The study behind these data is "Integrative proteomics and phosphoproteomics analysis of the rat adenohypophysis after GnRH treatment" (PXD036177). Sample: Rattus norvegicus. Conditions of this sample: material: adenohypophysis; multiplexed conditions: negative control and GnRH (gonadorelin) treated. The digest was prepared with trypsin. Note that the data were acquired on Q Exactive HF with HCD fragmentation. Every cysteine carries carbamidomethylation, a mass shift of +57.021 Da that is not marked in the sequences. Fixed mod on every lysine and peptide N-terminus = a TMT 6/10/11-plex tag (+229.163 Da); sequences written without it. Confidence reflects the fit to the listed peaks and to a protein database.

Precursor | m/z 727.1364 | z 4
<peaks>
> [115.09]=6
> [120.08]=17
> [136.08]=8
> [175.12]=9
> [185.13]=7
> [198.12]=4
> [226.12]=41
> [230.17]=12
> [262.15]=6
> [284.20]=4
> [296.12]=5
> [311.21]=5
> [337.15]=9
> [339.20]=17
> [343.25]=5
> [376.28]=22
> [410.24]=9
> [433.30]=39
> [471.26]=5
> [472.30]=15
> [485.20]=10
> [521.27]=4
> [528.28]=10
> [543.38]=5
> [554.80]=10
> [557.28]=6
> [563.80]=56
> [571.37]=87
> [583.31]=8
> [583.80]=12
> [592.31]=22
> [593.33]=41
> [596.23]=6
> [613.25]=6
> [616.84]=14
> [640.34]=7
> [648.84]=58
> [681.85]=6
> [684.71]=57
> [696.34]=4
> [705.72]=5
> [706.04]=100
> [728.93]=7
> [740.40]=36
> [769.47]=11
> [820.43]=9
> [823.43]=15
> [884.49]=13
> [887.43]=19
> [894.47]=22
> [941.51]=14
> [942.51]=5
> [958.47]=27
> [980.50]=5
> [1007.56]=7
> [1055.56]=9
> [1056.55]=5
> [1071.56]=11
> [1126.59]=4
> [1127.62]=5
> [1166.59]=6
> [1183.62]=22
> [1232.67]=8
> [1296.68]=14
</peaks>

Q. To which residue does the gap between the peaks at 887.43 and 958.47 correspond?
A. That is a gap of 71.04, so it matches alanine (A) (residue mass 71.04).

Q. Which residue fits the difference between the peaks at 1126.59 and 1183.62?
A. They sit 57.03 apart, and that matches glycine (G) (residue mass 57.02).

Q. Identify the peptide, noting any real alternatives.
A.
1. LEVPTDGNAGLLAEPQIAM(ox)FCGK (0.99)

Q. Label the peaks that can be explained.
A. immonium F at 120.08, internal LA at 185.13, internal PQ-CO at 198.12, internal PQ at 226.12, cleaved tag at 230.17, internal GLL at 284.20, internal PQI at 339.20, b1 at 343.25, y1 at 376.28, internal PQIA at 410.24, y2 at 433.30, b2 at 472.30, internal PTDGN at 485.20, a3 at 543.38, b3 at 571.37, y3 at 593.33, y9-CH4SO^2 at 616.84, y9^2 at 648.84, y4 at 740.40, b5 at 769.47, y5-CH4SO at 823.43, b6 at 884.49, y5 at 887.43, y6-CH4SO at 894.47, b7 at 941.51, y6 at 958.47, y7-CH4SO at 1007.56, b8 at 1055.56, y7 at 1071.56, b9 at 1126.59, b10-NH3 at 1166.59, b10 at 1183.62, y9-CH4SO at 1232.67

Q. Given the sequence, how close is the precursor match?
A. The expected m/z is 727.1356, making the error +1.2 ppm.